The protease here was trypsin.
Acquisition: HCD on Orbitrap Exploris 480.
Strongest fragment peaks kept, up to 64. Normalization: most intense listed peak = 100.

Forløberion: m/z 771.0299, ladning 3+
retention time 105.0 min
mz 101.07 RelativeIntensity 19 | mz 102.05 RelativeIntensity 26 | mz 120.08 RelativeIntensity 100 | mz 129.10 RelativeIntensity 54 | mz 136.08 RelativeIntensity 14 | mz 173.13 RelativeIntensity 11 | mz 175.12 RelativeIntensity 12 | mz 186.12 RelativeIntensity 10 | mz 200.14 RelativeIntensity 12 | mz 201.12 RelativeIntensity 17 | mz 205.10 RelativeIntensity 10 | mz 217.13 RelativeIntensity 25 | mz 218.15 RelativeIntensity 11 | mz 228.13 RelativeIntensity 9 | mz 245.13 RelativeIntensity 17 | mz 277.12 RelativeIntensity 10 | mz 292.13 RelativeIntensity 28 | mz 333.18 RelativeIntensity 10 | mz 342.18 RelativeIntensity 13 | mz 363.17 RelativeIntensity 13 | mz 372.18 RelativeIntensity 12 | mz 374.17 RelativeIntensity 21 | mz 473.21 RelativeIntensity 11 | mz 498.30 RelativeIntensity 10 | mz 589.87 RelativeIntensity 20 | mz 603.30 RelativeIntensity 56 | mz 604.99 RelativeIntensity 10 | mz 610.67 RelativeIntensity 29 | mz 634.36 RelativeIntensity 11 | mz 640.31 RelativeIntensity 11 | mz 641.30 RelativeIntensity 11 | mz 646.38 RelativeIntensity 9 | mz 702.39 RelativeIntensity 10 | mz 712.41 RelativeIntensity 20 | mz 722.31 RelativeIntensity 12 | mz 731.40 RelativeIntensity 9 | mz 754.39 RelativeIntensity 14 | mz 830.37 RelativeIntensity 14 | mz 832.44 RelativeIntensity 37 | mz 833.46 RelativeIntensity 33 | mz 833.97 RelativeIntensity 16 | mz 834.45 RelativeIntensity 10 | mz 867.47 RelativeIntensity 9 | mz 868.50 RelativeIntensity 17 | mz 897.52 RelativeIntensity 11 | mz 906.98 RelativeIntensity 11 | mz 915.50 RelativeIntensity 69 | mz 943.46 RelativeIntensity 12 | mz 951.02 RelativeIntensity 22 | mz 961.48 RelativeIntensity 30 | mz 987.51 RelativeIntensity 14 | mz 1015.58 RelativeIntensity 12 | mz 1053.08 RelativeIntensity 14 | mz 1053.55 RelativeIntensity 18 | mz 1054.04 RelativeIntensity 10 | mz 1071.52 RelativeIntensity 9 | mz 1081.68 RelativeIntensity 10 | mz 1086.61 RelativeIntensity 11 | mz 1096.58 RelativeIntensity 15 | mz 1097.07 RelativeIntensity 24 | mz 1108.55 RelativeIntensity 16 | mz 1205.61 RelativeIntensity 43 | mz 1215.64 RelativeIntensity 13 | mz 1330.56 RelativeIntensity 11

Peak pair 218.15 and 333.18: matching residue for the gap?
Measured gap 115.03 versus residue mass 115.03: a match to aspartate (D).

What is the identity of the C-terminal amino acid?
The residue is lysine (K).

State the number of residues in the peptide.
Residues: 20.

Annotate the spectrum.
218.15 → y2
333.18 → y3
646.38 → y6
832.44 → y8
961.48 → y9
1108.55 → y10
1205.61 → y11
603.30 → y11++
342.18 → b3
473.21 → b4
830.37 → b7
129.10 → y1-H2O
200.14 → y2-H2O
201.12 → y2-NH3
943.46 → y9-H2O
186.12 → a2
374.17 → internal-MIE
101.07 → immonium Q
102.05 → immonium E
120.08 → immonium F

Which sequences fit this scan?
  VNQMIEDFEPFEGESLLDAK	secure

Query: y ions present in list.
y2, y3, y6, y8, y9, y10 and y11.

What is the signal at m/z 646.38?
The identity of the m/z 646.38 peak is y6: the last 6 residues (SLLDAK), charge 1+.

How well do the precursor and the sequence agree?
A theoretical m/z of 771.0315 puts the error at -2.0 ppm.